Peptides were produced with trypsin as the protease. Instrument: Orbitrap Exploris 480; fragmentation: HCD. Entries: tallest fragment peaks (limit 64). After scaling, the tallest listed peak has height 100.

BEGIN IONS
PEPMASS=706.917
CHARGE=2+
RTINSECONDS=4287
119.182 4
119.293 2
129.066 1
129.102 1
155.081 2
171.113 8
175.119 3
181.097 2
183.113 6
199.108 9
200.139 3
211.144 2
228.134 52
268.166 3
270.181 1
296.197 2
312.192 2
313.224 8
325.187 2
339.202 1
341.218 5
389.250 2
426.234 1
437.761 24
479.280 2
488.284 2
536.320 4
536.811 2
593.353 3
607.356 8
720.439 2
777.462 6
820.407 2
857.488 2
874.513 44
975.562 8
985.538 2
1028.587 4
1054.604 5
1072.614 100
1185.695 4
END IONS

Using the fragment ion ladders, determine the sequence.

Precursor: m/z 706.917; charge: 2+; neutral mass: 1411.819 Da.

y ions, from the C-terminus, starting at water plus a proton (19.018):
y1 175.119: +156.101 = R
y3 389.250: +214.131 = a gap, perhaps L/I + T
y4 536.320: +147.070 = F
y5 607.356: +71.036 = A
y6 720.439: +113.083 = L/I
y7 777.462: +57.023 = G
y8 874.513: +97.051 = P
y9 975.562: +101.049 = T
y10 1072.614: +97.052 = P
y11 1185.695: +113.081 = L/I
Last y ion to whole peptide (MH+): 227.13 = a gap, perhaps A + R, or L/I + N, or Q + V

For the b series, read from the N-terminus and start from a proton (1.007):
b? 129.066: +128.059 = a gap, perhaps Q, or A + G
b? 228.134: +99.068 = V
b? 341.218: +113.084 = L/I

So far the sequence reads (128.059 Da)VLPTPGLAF(214.131 Da)R, with masses in place of the unread parts. Leu and Ile weigh the same, so both are written L.

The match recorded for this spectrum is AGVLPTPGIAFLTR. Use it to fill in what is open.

128.059: AG, 128.059 by calculation
214.131: LT, 214.132 by calculation
Calculated mass 1411.819 Da; observed 1411.819 Da.

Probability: 0.99
Interpreted peaks: 129.066 [b2], 155.081 [int(PG)], 171.113 [int(GI)], 175.119 [y1], 181.097 [int(PT-H2O)], 199.108 [int(PT)], 200.139 [a3], 211.144 [int(LP)], 228.134 [b3], 268.166 [int(PGI)], 270.181 [int(GVL)], 312.192 [int(LPT)], 313.224 [a4], 339.202 [int(PGIA)], 341.218 [b4], 389.250 [y3], 437.761 [y8^2], 479.280 [y9-H2O^2], 488.284 [y9^2], 536.320 [y4], 536.811 [y10^2], 593.353 [y11^2], 607.356 [y5], 720.439 [y6], 777.462 [y7], 857.488 [y8-NH3], 874.513 [y8], 975.562 [y9], 1054.604 [y10-H2O], 1072.614 [y10], 1185.695 [y11]